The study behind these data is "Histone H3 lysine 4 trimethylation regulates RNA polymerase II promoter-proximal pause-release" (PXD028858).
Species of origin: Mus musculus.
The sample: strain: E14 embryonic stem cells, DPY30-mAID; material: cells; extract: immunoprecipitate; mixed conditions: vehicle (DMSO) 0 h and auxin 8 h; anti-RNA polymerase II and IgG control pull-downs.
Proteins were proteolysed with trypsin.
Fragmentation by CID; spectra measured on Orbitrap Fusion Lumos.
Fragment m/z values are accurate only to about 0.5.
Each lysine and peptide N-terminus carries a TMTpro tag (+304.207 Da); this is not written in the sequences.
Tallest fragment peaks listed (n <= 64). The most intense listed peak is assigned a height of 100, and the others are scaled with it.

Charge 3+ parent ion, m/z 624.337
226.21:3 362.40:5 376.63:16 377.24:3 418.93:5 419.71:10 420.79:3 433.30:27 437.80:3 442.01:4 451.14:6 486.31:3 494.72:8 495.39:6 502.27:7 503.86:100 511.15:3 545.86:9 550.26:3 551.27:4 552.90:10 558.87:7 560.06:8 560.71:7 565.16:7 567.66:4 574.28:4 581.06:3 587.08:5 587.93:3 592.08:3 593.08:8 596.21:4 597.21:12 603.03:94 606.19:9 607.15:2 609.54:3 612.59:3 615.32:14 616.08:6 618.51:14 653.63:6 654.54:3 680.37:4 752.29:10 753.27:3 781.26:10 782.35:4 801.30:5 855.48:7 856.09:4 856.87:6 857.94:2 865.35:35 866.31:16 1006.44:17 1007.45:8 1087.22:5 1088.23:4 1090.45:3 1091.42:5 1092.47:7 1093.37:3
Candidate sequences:
1. YM(ox)HLPQTDNK 99%
Bonds covered: 6 of 9 | Precursor neutral mass: 1869.989 Da
Fragment annotation:
226.21 3 n/a
362.40 5 n/a
376.63 16 b3++
377.24 3 n/a
418.93 5 n/a
419.71 10 y8+++
420.79 3 n/a
433.30 27 b4++ or y1-H2O
437.80 3 n/a
442.01 4 n/a
451.14 6 y1
486.31 3 n/a
494.72 8 n/a
495.39 6 n/a
502.27 7 n/a
503.86 100 y6++
511.15 3 n/a
545.86 9 b6++
550.26 3 n/a
551.27 4 n/a
552.90 10 n/a
558.87 7 n/a
560.06 8 y7++
560.71 7 n/a
565.16 7 n/a
567.66 4 n/a
574.28 4 n/a
581.06 3 n/a
587.08 5 n/a
587.93 3 n/a
592.08 3 n/a
593.08 8 n/a
596.21 4 b7++
597.21 12 b2-H2O
603.03 94 n/a
606.19 9 n/a
607.15 2 n/a
609.54 3 n/a
612.59 3 n/a
615.32 14 b2
616.08 6 n/a
618.51 14 precursor-H2O+++
653.63 6 n/a
654.54 3 n/a
680.37 4 y3
752.29 10 b3
753.27 3 b3 M+1
781.26 10 y4
782.35 4 y4 M+1
801.30 5 n/a
855.48 7 n/a
856.09 4 n/a
856.87 6 n/a
857.94 2 n/a
865.35 35 b4
866.31 16 b4 M+1
1006.44 17 y6
1007.45 8 y6 M+1
1087.22 5 n/a
1088.23 4 n/a
1090.45 3 b6
1091.42 5 n/a
1092.47 7 n/a
1093.37 3 n/a